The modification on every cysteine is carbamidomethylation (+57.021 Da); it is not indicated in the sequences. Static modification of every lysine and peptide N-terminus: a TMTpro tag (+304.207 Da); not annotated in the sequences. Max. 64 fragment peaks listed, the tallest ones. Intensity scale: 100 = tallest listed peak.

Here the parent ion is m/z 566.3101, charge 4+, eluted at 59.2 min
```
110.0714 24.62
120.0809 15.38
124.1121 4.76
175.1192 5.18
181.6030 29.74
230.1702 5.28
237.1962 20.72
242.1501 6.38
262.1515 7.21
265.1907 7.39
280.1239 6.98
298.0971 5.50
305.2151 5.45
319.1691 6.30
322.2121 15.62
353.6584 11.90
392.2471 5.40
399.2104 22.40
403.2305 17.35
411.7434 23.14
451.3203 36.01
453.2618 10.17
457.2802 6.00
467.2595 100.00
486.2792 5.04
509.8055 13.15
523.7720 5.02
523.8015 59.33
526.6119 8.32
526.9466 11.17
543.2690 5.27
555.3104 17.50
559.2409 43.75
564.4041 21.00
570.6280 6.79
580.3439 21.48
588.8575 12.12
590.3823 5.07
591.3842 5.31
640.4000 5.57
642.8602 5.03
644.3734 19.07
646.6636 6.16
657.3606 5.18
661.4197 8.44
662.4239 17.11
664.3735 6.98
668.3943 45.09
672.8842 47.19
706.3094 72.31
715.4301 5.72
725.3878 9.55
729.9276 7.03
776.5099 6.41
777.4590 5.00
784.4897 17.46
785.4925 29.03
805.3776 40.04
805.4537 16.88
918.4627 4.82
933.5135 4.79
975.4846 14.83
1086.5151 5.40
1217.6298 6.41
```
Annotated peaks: immonium H = 110.07, immonium F = 120.08, y1 = 175.12, internal-QI = 242.15, y2 = 262.15, y4++ = 280.12, internal-CH = 298.10, whole tag = 305.22, y5++ = 353.66, b1 = 392.25, y3 = 399.21, b4++ = 403.23, b5++ = 467.26, b6++ = 523.80, y9-H2O++ = 543.27, b2 = 555.31, y4 = 559.24, b7++ = 580.34, a3 = 640.40, b8++ = 644.37, b9-NH3++ = 664.37, b3 = 668.39, b9++ = 672.88, y5 = 706.31, a4 = 777.46, y6 = 805.38, b4 = 805.45, y7 = 918.46, b5 = 933.51, y8 = 975.48, y9-NH3 = 1086.52
Best hit: SYLHQILQGIVFCHSR [firm]
Theoretical neutral mass: 2261.2064 Da; Cleavages seen: 15 of 15; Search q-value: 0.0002; Order not fixed by the main ion series: none

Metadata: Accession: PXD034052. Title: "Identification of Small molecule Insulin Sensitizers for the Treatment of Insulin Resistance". This one is from Mus musculus. Sample conditions: multiplex: pooled TMTpro-16plex channels of mixed experimental conditions. The protease here was trypsin. Instrument used: Orbitrap Eclipse. Fragmentation used: HCD.